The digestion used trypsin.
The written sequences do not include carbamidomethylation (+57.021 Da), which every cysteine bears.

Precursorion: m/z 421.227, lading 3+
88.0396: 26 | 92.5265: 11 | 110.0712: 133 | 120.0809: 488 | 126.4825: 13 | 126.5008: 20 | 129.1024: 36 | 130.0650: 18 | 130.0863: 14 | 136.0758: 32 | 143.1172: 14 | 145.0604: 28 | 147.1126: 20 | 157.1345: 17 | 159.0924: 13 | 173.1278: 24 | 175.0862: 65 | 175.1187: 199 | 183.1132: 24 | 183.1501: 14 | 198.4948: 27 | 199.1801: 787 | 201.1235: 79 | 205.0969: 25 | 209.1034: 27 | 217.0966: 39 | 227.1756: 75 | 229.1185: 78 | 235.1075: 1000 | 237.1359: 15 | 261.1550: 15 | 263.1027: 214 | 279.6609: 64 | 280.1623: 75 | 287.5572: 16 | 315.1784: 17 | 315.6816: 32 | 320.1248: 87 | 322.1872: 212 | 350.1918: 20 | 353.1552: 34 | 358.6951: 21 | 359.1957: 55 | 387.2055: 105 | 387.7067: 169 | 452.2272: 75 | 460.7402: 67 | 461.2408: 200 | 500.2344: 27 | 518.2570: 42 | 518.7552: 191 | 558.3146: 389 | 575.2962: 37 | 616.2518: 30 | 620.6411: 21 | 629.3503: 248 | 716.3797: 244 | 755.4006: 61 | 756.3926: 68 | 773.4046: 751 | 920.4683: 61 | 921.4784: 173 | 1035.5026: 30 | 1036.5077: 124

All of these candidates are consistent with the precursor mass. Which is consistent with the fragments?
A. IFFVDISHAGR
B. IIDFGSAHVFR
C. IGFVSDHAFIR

Answer: B

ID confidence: firm, 99%
Identified fragments:
- 88.0396: imm(D)
- 110.0712: imm(H)
- 120.0809: imm(F)
- 145.0604: internal-GS
- 175.1187: y1
- 199.1801: a2
- 201.1235: internal-ID-28
- 205.0969: internal-FG
- 209.1034: internal-AH
- 227.1756: b2
- 229.1185: internal-ID
- 235.1075: internal-DF-28
- 237.1359: internal-HV
- 263.1027: internal-DF
- 279.6609: y4(2+)
- 315.1784: y5(2+)
- 320.1248: internal-DFG
- 322.1872: y2
- 353.1552: internal-GSAH
- 358.6951: y6(2+)
- 387.2055: y7(2+)
- 452.2272: y8-17(2+)
- 460.7402: y8(2+)
- 518.2570: y9(2+)
- 558.3146: y4
- 629.3503: y5
- 716.3797: y6
- 755.4006: y7-18
- 773.4046: y7
- 920.4683: y8
- 1035.5026: y9